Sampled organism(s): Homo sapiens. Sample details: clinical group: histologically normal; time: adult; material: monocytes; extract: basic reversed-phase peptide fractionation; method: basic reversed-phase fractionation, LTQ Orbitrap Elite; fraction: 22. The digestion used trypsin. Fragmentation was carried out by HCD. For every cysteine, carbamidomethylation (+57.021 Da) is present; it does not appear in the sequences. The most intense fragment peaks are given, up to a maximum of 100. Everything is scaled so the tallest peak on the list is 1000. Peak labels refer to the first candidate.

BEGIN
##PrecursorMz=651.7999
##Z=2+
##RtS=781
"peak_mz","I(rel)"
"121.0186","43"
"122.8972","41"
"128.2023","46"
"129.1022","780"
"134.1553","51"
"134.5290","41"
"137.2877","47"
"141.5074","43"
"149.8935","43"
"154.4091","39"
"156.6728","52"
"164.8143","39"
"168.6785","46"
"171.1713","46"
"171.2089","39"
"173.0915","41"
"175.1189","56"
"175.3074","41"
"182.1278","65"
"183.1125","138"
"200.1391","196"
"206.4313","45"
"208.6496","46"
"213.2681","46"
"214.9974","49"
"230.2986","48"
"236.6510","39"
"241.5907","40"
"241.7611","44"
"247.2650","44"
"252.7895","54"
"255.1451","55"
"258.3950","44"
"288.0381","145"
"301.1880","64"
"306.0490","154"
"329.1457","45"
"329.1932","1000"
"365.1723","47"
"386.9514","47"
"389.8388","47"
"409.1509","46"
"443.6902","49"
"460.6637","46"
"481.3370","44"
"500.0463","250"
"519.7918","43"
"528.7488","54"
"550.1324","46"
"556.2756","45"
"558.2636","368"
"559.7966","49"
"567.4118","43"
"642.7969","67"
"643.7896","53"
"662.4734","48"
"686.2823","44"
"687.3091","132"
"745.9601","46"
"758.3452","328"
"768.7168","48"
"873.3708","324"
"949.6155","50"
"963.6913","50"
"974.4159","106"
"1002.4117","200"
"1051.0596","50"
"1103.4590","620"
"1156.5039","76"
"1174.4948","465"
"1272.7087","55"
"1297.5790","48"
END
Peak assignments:
329.1932,y3
1103.4590,y11
1174.4948,y12
558.2636,y6
758.3452,y8
873.3708,y9
1002.4117,y10
200.1391,b2
183.1125,b2-NH3
687.3091,y7
974.4159,b10
642.7969,precursor-H2O^2
182.1278,b2-H2O
301.1880,b3
175.1189,y1
255.1451,y2-NH3
173.0915,internal-AT
Top candidate: KATEDAEGGDGPR
Estimated probability: 99%
Other candidates: none close
Mods: none | Calculated monoisotopic mass: 1301.5848 Da | Observed mass: 1301.585 Da